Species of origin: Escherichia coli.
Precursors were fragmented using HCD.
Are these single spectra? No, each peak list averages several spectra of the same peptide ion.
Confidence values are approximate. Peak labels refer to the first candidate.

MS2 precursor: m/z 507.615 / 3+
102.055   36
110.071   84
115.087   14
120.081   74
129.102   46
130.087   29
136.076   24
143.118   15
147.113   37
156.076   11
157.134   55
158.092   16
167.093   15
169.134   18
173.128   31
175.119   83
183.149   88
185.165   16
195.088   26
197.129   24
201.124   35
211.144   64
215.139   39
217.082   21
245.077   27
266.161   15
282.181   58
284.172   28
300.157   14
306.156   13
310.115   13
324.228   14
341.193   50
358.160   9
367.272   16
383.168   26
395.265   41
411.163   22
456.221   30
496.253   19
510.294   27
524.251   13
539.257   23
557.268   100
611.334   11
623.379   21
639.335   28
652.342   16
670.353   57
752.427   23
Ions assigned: {"y1 +K": 147.113, "y2 +H": 284.172, "y3 +G": 341.193, "y4 +D": 456.221, "y5 +T": 557.268, "y6 +I": 670.353, "b2 +LP": 211.144, "b3 +I": 324.228, "b4 +A": 395.265, "b6 +LD": 623.379, "y1-H2O": 129.102, "y1-NH3": 130.087, "y2-H2O": 266.161, "y5-H2O": 539.257, "y6-H2O": 652.342, "a2": 183.149, "a4": 367.272, "internal-GH-CO": 167.093, "internal-GH": 195.088, "internal-IT-H2O": 197.129, "internal-IT": 215.139, "internal-TD": 217.082, "internal-DE": 245.077, "internal-PIA": 282.181, "internal-ALD": 300.157, "internal-DGH": 310.115, "internal-LDE": 358.160, "internal-TDGH": 411.163, "internal-PIALD": 510.294, "internal-PIALDE": 639.335, "imm. E": 102.055, "imm. H": 110.071}
Peptide: LPIALDEVITDGHK
Conf.: almost certain
Could also be: none found
Modifications: none
Theoretical neutral mass: 1519.8246 Da
Intensity explained: 69%
Backbone bonds with an ion: 10 of 13
Taxon: Escherichia coli